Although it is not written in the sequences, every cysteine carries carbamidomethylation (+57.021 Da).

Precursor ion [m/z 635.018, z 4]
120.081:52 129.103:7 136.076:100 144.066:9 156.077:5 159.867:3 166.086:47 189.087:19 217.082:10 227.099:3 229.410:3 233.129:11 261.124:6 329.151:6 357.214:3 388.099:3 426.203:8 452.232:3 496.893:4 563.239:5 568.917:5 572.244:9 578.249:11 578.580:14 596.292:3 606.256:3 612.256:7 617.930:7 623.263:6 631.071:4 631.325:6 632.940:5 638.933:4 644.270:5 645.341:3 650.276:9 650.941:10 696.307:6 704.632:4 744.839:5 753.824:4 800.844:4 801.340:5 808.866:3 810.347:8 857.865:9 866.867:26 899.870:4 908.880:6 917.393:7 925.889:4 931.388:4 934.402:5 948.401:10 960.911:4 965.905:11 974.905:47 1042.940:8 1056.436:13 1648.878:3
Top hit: DTPEDHSVHQSRDDQSNYPYF
Probability correct: 0.90
Modifications: none; Matched intensity: 61%; Bond coverage: 8 of 20; Protein: Uncharacterized protein LOC113498449 (LOC113498449, A0A7E5W0W7); Position in protein: 421-441; Neutral mass: 2536.043 Da
Peak labels:
120.081 52 imm(F)
129.103 7 n/a
136.076 100 imm(Y)
144.066 9 n/a
156.077 5 n/a
159.867 3 n/a
166.086 47 y1
189.087 19 a2
217.082 10 b2
227.099 3 n/a
229.410 3 n/a
233.129 11 int. YP-CO
261.124 6 int. YP
329.151 6 y2
357.214 3 n/a
388.099 3 n/a
426.203 8 y3
452.232 3 n/a
496.893 4 n/a
563.239 5 n/a
568.917 5 n/a
572.244 9 n/a
578.249 11 n/a
578.580 14 n/a
596.292 3 n/a
606.256 3 n/a
612.256 7 b16^3
617.930 7 n/a
623.263 6 n/a
631.071 4 n/a
631.325 6 n/a
632.940 5 n/a
638.933 4 n/a
644.270 5 y10-NH3^2
645.341 3 n/a
650.276 9 b17^3
650.941 10 n/a
696.307 6 y11^2
704.632 4 b18^3
744.839 5 n/a
753.824 4 n/a
800.844 4 n/a
801.340 5 b14-H2O^2
808.866 3 n/a
810.347 8 b14^2
857.865 9 n/a
866.867 26 n/a
899.870 4 n/a
908.880 6 b16-H2O^2
917.393 7 n/a
925.889 4 n/a
931.388 4 n/a
934.402 5 n/a
948.401 10 n/a
960.911 4 n/a
965.905 11 b17-H2O^2
974.905 47 b17^2
1042.940 8 n/a
1056.436 13 b18^2
1648.878 3 n/a

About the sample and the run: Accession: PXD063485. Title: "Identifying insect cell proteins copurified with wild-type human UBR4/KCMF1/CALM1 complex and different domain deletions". The sample material stems from Trichoplusia ni. Recorded for this sample: strain: High Five cells; material: purified recombinant human UBR4/KCMF1/CALM1 complex with copurified insect proteins; extract: HisTrap affinity and size-exclusion purification. Protein digestion was performed with Asp-N. The fragmentation method was HCD, and the measurements were made on Orbitrap Exploris 480.